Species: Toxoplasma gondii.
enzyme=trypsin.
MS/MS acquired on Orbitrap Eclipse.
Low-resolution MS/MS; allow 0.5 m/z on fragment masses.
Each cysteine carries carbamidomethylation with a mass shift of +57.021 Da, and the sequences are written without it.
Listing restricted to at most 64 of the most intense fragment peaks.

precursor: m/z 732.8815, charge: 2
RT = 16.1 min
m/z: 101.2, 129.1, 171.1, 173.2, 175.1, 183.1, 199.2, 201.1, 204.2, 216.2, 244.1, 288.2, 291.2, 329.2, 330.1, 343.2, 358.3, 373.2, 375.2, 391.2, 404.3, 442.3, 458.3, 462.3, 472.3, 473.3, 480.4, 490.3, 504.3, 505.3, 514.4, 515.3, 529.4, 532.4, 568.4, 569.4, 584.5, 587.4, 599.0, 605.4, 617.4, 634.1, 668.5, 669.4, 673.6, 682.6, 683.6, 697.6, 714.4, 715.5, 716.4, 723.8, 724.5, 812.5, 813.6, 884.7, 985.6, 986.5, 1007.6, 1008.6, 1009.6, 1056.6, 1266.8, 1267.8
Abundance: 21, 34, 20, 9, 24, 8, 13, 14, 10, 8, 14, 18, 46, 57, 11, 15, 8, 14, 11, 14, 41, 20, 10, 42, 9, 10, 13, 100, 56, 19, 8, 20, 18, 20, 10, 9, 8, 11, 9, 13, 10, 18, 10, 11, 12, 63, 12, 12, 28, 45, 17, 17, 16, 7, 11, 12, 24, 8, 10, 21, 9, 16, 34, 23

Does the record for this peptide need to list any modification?
No.

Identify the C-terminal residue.
R, that is, arginine.

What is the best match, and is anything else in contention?
TPPLATATQGGAHSR
Probability: 99%

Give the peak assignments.
y1: 175.1
y6: 584.5
y8: 813.6
y9: 884.7
y10: 985.6
y11: 1056.6
y13: 1266.8
y13^2+: 634.1
y14^2+: 682.6
b2: 199.2
b5: 480.4
y2-H2O: 244.1
b4-H2O: 391.2
b5-H2O: 462.3
a2: 171.1
parent-H2O^2+: 723.8
y10 isotope: 986.5
y13 isotope: 1267.8

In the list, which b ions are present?
b2 and b5.

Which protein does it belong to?
Eukaryotic translation initiation factor, putative (TGME49_257350, A0A125YZL1), residues 369 to 383.

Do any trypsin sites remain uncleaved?
None present.